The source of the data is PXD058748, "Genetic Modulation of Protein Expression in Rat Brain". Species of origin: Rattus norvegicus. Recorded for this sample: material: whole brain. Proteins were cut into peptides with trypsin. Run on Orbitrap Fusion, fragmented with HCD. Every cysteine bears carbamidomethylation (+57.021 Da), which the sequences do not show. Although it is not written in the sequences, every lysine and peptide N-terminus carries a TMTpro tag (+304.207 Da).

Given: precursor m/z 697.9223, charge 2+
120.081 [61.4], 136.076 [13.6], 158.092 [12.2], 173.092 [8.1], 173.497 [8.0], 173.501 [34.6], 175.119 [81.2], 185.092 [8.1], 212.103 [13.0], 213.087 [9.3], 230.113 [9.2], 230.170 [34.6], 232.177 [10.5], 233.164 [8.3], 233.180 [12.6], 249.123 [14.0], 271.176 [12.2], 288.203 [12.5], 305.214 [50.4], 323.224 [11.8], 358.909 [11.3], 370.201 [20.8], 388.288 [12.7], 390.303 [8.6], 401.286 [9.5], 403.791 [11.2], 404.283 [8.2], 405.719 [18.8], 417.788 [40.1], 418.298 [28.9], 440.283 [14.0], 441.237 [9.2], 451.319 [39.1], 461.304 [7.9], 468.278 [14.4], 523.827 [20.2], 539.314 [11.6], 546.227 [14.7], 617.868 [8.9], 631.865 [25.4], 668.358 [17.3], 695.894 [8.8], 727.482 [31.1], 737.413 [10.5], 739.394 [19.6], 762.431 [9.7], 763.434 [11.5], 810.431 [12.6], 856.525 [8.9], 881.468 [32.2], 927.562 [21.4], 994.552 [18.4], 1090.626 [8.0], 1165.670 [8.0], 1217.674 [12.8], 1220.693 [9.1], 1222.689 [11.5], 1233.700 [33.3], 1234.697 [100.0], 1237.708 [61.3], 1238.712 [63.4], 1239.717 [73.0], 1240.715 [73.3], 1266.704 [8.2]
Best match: YAEAAALLIR - very high, 99%
Modified residues: only the fixed ones; Molecular formula: C58[13C]7H108N14[15N]2O17; Calculated mass: 1393.8254 Da; Explained intensity: 28%; Backbone bonds with an ion: 9 of 9; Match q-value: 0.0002; Taxon: Rattus norvegicus; Residues whose order the peaks leave open: none
Assignments: 136.076 (Imm-Y), 158.092 (y(1)-NH3), 175.119 (y(1)), 271.176 (y(2)-NH3), 288.203 (y(2)), 305.214 (intact tag), 401.286 (y(3)), 440.283 (a(1)), 468.278 (b(1)), 539.314 (b(2)), 668.358 (b(3)), 727.482 (y(7)), 739.394 (b(4)), 810.431 (b(5)), 856.525 (y(8)), 881.468 (b(6)), 927.562 (y(9)), 994.552 (b(7))